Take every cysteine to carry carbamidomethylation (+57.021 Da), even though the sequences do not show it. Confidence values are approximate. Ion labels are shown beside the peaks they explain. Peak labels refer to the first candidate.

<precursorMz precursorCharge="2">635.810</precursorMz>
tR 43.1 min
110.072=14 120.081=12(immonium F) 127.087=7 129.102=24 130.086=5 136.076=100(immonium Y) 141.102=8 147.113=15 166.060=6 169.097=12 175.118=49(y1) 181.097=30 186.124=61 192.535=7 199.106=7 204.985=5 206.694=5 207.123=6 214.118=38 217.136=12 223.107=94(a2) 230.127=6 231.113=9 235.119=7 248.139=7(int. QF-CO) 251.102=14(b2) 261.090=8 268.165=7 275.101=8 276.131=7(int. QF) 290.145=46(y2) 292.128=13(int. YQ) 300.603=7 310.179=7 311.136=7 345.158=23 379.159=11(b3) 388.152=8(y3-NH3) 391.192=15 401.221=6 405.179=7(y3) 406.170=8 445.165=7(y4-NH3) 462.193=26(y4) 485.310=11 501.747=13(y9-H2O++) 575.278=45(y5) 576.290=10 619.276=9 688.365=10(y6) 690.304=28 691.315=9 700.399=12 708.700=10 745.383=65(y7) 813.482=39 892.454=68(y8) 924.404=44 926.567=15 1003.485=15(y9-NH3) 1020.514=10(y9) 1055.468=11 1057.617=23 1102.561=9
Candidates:
  SYQFGIIGN[+0.9840]DR: fairly high
Modified residues: deamidation on N9
Formula: C56H83N15O19
Explained intensity: 51%
Source protein: 182 kDa tankyrase-1-binding protein (TNKS1BP1, Q9C0C2)
Species: Homo sapiens
Precursor neutral mass: 1269.605 Da
Order not fixed by the main ion series: S1-Y2

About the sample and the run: Biological source: Homo sapiens. Digestion enzyme: trypsin. Fragmentation by HCD.